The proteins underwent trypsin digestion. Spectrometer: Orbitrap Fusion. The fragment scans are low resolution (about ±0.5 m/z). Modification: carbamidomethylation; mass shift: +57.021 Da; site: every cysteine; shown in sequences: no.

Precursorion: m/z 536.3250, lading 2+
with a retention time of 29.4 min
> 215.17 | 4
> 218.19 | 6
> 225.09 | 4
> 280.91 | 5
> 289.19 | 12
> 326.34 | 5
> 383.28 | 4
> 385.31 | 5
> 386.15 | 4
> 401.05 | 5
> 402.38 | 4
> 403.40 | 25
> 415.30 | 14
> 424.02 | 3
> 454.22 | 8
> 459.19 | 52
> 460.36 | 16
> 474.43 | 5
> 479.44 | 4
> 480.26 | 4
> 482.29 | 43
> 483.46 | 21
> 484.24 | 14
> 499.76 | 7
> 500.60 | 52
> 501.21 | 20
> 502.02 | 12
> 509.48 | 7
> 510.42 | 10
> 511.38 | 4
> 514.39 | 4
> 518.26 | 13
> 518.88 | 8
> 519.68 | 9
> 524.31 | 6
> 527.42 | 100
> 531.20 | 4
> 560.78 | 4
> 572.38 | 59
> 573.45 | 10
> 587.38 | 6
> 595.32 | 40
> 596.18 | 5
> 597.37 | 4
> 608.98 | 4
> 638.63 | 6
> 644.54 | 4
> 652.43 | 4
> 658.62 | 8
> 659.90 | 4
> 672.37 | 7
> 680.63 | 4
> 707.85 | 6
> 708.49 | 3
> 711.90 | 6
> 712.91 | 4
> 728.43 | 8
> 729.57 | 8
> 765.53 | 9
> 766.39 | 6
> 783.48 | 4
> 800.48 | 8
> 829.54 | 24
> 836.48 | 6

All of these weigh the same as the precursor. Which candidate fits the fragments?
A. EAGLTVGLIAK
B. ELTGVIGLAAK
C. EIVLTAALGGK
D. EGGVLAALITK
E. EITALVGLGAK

Candidate B. Matched b and y ion counts: 2 for A, 11 for B, 2 for C, 3 for D and 4 for E.

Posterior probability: 99%
Peak annotations:
a2: 215.17
y2: 218.19
b2-H2O: 225.09
y3: 289.19
b4-H2O: 383.28
y4-NH3: 385.31
y4: 402.38
y9++: 415.30
y5: 459.19
y5 isotope: 460.36
b5-H2O: 482.29
precursor-H2O++: 527.42
y6: 572.38
y6 isotope: 573.45
b6-H2O: 595.32
b6-H2O isotope: 596.18
b7-H2O: 652.43
y8: 728.43
b8-H2O: 765.53
b8: 783.48
y9: 829.54
b9-H2O: 836.48